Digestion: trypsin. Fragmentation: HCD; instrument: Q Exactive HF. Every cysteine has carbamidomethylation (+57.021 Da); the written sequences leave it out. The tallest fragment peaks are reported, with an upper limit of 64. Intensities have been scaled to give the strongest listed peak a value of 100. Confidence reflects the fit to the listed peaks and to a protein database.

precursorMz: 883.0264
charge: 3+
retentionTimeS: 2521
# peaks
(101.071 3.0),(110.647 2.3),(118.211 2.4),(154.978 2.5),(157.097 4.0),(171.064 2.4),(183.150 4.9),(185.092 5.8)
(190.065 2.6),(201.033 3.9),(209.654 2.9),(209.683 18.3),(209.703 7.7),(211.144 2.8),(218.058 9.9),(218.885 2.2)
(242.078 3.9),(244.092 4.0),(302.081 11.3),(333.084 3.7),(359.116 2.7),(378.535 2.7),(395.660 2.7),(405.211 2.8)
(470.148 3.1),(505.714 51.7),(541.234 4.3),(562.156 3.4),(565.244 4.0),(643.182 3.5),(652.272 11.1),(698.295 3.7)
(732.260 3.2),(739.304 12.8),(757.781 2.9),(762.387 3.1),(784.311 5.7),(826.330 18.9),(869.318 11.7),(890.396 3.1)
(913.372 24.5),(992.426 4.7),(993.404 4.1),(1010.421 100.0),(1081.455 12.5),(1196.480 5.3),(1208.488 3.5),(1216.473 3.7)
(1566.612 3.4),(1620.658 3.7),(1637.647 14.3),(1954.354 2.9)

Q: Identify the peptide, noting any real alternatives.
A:
1. GCDNDLGHPLEDQDAPSSSSCNGSK - 0.99

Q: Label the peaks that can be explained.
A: Q immonium 101.071; int(PS-CO) 157.097; int(PL-CO) 183.150; int(PS) 185.092; a2 190.065; int(PL) 211.144; b2 218.058; int(DQ) 244.092; b3 333.084; int(DQD) 359.116; y4 405.211; y10++ 505.714; y11++ 541.234; b5 562.156; y5 565.244; y6 652.272; int(PLEDQD) 698.295; b7 732.260; y7 739.304; y8 826.330; b8 869.318; y9 913.372; y10-H2O 992.426; y10-NH3 993.404; y10 1010.421; y11 1081.455; y12 1196.480; b11 1208.488; b14 1566.612; b15 1637.647